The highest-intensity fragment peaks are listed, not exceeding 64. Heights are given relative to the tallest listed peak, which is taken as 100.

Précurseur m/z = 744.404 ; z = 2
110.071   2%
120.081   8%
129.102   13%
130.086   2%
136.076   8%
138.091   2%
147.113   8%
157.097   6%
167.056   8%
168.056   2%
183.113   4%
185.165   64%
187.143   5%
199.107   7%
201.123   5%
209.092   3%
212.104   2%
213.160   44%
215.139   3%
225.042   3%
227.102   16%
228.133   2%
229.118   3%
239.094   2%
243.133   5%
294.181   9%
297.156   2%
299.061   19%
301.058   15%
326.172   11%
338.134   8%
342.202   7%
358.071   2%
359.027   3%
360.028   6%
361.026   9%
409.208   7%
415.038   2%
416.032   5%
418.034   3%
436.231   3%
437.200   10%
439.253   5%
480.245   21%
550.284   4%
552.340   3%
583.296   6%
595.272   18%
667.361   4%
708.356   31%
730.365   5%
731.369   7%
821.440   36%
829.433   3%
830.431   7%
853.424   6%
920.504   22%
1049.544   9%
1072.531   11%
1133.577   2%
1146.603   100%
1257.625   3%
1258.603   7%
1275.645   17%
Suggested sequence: VIEPEVLLDGEFK - 99%
Modified residues: none
Calculated monoisotopic mass: 1486.7919 Da
Intensity explained: 71%
Bond coverage: 10 of 12
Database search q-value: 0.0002
From protein: Secreted protein (BKM63_15795, A0A1J7CHU9)
Location: 125-137
Observed mass: 1486.793 Da
Residues the ladder does not order: V1-I2, G10-E11
What each peak is: [(120.08, "immonium F"), (129.10, "y1-H2O"), (130.09, "y1-NH3"), (147.11, "y1"), (185.17, "a2"), (199.11, "internal EP-CO"), (201.12, "internal EV-CO"), (209.09, "internal EP-H2O"), (213.16, "b2"), (215.14, "internal IE-CO"), (227.10, "internal EP"), (229.12, "internal EV"), (243.13, "internal IE"), (294.18, "y2"), (326.17, "internal PEV"), (342.20, "b3"), (439.25, "b4"), (480.25, "y4"), (550.28, "b5-H2O"), (552.34, "internal PEVLL"), (595.27, "y5"), (667.36, "b6"), (708.36, "y6"), (821.44, "y7"), (920.50, "y8"), (1049.54, "y9"), (1146.60, "y10"), (1257.63, "y11-H2O"), (1275.65, "y11")]

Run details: Source species: Flavobacterium johnsoniae. The sample: strain: CJ1827 (streptomycin-resistant derivative of ATCC 17061); material: cell lysate; medium: Casitone Yeast Extract (CYE); extract: anti-GFP co-immunoprecipitation after DSSO cross-linking. Proteolysis was carried out with trypsin. MS instrument: Q Exactive Plus. Note that fragments of known charge are reported as if singly charged.